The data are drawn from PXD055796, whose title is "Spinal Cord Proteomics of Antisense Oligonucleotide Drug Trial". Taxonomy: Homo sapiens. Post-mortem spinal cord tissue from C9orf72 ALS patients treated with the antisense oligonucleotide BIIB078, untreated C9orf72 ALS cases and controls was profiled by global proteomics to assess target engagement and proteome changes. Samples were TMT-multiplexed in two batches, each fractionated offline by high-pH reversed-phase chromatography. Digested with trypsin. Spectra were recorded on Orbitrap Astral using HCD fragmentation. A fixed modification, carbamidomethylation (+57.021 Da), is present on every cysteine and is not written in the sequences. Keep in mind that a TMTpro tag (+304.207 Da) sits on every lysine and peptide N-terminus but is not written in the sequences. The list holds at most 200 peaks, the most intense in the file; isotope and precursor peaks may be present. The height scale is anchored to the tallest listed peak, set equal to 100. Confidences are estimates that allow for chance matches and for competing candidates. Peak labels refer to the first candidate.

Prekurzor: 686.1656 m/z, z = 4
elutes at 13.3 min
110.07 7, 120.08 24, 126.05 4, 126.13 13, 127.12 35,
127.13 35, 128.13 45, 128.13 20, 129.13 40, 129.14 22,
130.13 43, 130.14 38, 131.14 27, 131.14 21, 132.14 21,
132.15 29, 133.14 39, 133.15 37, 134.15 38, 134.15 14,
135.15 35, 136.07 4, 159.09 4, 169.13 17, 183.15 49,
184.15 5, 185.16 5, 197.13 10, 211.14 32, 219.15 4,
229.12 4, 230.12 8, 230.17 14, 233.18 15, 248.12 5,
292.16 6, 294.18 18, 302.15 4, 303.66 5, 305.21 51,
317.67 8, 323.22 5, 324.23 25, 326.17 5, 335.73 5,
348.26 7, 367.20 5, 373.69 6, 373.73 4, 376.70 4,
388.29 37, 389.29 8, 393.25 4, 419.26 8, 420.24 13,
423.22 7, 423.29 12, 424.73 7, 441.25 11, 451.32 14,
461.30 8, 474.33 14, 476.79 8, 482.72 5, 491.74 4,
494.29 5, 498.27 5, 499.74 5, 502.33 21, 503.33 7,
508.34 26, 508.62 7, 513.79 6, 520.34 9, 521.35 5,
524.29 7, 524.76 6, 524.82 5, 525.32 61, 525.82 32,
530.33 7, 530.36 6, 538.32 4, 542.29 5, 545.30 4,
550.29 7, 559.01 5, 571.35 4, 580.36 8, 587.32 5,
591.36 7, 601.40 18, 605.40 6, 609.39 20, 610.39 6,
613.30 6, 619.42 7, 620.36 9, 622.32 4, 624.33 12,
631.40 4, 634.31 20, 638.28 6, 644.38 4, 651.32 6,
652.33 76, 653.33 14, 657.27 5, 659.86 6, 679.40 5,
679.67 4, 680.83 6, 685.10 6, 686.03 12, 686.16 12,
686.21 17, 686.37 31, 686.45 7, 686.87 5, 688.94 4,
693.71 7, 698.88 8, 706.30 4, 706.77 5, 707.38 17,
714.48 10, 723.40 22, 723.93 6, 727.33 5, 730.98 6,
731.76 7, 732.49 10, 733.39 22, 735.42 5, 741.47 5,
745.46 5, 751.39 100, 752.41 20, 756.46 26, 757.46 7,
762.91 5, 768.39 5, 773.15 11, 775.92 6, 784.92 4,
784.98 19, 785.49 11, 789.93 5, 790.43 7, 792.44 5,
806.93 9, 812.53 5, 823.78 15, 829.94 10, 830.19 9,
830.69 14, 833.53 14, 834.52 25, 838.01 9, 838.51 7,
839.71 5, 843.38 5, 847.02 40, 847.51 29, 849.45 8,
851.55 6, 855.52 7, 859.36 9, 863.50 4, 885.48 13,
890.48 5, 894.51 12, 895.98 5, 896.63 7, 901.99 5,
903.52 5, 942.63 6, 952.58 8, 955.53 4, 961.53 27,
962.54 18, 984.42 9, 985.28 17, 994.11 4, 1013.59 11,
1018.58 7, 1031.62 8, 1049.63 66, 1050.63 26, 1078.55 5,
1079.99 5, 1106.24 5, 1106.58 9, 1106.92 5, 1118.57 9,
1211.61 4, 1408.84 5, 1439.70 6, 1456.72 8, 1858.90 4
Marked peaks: 451.32 is y1 +K, 508.34 is y2 +G, 609.39 is y3 +T, 756.46 is y4 +F, 855.52 is y5 +V, 952.58 is y6 +P, 476.79 is y6++, 1049.63 is y7 +P, 525.32 is y7++, 741.47 is y8++ +K, 784.98 is y9++ +S, 834.52 is y10++ +V, 420.24 is b1 +D, 652.33 is b3 +MT, 751.39 is b4 +V, 961.53 is b6 +PI, 847.02 is b10++, 419.26 is y5-H2O++, 1031.62 is y7-H2O, 634.31 is b3-H2O, 733.39 is b4-H2O, 838.01 is b10-H2O++, 624.33 is a3, 723.40 is a4, 686.16 is p++++, 169.13 is internal VP-CO, 183.15 is internal PI-CO, 197.13 is internal VP, 211.14 is internal PI, 294.18 is internal PPV, 324.23 is internal PIL, 423.29 is internal VPIL, 441.25 is internal PPVF, 502.33 is internal SK-H2O, 520.34 is internal SK, 530.36 is internal KP, 542.29 is internal PPVFT, 732.49 is internal LVSK, 942.63 is internal PILVSK, 120.08 is immonium F, 305.21 is tag ion, 126.13 is reporter ion, 127.12 is reporter ion, 127.13 is reporter ion, 128.13 is reporter ion, 128.13 is reporter ion, 129.13 is reporter ion, 129.14 is reporter ion, 130.13 is reporter ion, 130.14 is reporter ion, 131.14 is reporter ion, 131.14 is reporter ion, 132.14 is reporter ion, 132.15 is reporter ion, 133.14 is reporter ion, 133.15 is reporter ion, 134.15 is reporter ion, 134.15 is reporter ion, 135.15 is reporter ion, 184.15 is internal PI-CO 13C, 503.33 is internal SK-H2O 13C, 521.35 is internal SK 13C, 525.82 is y7++ 13C, 653.33 is b3 13C, 757.46 is y4 13C, 785.49 is y9++ 13C, 838.51 is b10-H2O++ 13C, 847.51 is b10++ 13C, 962.54 is b6 13C, 1050.63 is y7 13C
Candidate: DMTVPILVSKPPVFTGK
Chance of being right: 99%
Modified residues: only the fixed ones
Chemical formula: C109[13C]21H216N22[15N]6O32S
Matched intensity: 64%
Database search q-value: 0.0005
From protein: Lipoamide acyltransferase component of branched-chain alpha-keto acid dehydrogenase complex, mitochondrial (DBT, P11182)
Residues: 234-250
Organism: Homo sapiens